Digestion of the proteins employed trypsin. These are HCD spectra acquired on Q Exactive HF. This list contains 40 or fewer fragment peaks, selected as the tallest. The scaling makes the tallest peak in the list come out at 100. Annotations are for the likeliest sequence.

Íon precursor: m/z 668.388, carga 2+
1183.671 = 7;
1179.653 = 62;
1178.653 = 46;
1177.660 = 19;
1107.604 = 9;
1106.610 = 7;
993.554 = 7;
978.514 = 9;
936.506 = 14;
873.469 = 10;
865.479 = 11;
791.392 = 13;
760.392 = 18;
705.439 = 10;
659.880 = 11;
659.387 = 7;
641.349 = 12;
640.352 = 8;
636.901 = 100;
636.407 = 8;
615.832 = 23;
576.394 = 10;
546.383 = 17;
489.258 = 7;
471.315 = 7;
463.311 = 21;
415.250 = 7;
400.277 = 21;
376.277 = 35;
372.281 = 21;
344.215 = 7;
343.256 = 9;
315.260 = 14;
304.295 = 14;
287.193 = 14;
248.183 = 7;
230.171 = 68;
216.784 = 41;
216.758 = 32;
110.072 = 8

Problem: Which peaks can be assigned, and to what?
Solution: 376.28 y1 +K[+229.1629], 463.31 y2 +S, 576.39 y3 +I, 705.44 y4 +E, 865.48 y5 +C[+57.0215], 936.51 y6 +A, 287.19 b1 +[+229.1629]-G, 400.28 b2 +I, 471.32 b3 +A, 760.39 b5 +C[+57.0215]E, 873.47 b6 +I, 344.22 y4-H2O++, 372.28 a2, 659.39 precursor-H2O++, 659.88 precursor-NH3++, 230.17 tag ion

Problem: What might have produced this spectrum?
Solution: [+229.1629]-GIAC[+57.0215]EISK[+229.1629]
Conf.: 0.99
Alternative assignments: none in contention

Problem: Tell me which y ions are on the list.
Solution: y1, y2, y3, y4, y5 and y6.

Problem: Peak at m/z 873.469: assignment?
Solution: The peak at m/z 873.469 is b6: the first 6 residues (GIACEI), charge 1+.

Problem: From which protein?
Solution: Complement component C9 (C9, Q62930), residues 545 to 552.

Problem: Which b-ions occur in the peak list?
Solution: b1, b2, b3, b5 and b6.